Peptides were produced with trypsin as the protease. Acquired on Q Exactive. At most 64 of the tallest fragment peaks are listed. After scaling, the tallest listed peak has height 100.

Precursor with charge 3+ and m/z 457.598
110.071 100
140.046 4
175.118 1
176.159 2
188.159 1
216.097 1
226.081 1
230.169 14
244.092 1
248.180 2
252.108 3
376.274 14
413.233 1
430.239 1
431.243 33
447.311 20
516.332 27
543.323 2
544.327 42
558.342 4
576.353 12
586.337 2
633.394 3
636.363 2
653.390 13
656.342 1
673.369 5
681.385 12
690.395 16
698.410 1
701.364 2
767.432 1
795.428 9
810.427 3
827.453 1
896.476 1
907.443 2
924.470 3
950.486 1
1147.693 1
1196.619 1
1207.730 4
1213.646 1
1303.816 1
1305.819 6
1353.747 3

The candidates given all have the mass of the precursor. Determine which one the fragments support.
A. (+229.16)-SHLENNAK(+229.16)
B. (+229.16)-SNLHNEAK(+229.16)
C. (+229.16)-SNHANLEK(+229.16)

Option B, (+229.16)-SNLHNEAK(+229.16). The counts of b and y ions that match are 4 for A, 10 for B and 2 for C.

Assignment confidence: 0.99
Fragment matches: immonium H = 110.071, internal-NE-CO = 216.097, internal-NE-H2O = 226.081, tag ion = 230.169, internal-NE = 244.092, internal-HN = 252.108, y1 = 376.274, b2-H2O = 413.233, b2 = 431.243, y2 = 447.311, a3 = 516.332, b3 = 544.327, y3-H2O = 558.342, y3 = 576.353, a4 = 653.390, y4-NH3 = 673.369, b4 = 681.385, y4 = 690.395, a5 = 767.432, b5 = 795.428, y5-NH3 = 810.427, y5 = 827.453, a6 = 896.476, b6-NH3 = 907.443, b6 = 924.470